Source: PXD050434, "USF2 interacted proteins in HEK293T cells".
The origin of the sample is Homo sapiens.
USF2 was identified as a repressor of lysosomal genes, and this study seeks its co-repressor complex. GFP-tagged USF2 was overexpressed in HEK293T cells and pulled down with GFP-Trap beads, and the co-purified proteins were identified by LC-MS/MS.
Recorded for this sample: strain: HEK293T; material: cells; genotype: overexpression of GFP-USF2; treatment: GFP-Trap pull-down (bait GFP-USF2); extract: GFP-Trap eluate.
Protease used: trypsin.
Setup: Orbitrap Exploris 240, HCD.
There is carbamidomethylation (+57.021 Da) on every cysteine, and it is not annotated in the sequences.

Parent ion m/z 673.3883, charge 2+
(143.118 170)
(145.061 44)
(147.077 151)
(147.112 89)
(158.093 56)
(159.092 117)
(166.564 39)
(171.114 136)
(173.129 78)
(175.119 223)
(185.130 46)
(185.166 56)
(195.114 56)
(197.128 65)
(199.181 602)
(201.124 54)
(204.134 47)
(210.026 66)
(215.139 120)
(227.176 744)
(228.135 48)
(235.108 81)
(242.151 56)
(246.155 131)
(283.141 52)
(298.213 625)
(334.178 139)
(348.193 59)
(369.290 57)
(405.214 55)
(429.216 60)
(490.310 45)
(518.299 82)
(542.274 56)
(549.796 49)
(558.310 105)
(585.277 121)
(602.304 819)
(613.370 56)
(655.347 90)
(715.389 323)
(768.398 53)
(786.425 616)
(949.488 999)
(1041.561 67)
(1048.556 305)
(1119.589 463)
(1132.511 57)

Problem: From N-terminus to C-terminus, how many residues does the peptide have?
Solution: Number of residues: 12.

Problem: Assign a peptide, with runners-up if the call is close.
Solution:
1. LLAVYALPSWGR (very strong, 99%)

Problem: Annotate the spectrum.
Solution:
175.119 → y(1)
602.304 → y(5)
715.389 → y(6)
786.425 → y(7)
949.488 → y(8)
1048.556 → y(9)
1119.589 → y(10)
227.176 → b(2)
298.213 → b(3)
158.093 → y(1)-NH3
585.277 → y(5)-NH3
613.370 → b(6)-H2O
199.181 → a(2)
143.118 → int. AV-CO
171.114 → int. AV
185.130 → int. LA
235.108 → int. YA
334.178 → int. AVY
348.193 → int. YAL
405.214 → int. AVYA
159.092 → immonium W

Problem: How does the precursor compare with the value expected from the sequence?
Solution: We calculate m/z 673.3850, so the error is +4.9 ppm.

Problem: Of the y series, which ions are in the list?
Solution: y1, y5, y6, y7, y8, y9 and y10.

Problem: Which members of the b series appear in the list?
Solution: b2 and b3.